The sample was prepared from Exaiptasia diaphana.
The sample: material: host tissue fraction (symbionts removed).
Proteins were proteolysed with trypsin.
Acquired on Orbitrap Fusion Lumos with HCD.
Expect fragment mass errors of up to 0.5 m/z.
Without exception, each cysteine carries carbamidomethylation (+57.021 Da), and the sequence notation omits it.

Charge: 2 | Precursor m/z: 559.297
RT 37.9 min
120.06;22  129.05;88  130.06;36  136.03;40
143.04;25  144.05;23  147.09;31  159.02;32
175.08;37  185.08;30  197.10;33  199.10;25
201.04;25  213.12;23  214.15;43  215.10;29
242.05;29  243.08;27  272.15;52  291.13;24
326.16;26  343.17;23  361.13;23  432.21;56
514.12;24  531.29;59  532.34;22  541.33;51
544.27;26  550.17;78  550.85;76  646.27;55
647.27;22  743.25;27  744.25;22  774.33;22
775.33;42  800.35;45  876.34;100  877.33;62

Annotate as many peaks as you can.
{"175.08": "y1", "361.13": "y3", "432.21": "y4", "531.29": "y5", "646.27": "y6", "775.33": "y7", "876.34": "y8", "242.05": "b2", "343.17": "b3", "326.16": "b3-NH3", "214.15": "a2", "550.17": "prec-H2O++", "532.34": "y5 isotope", "647.27": "y6 isotope", "877.33": "y8 isotope"}

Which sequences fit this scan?
1) QLTEDVASVR (prob. 99%)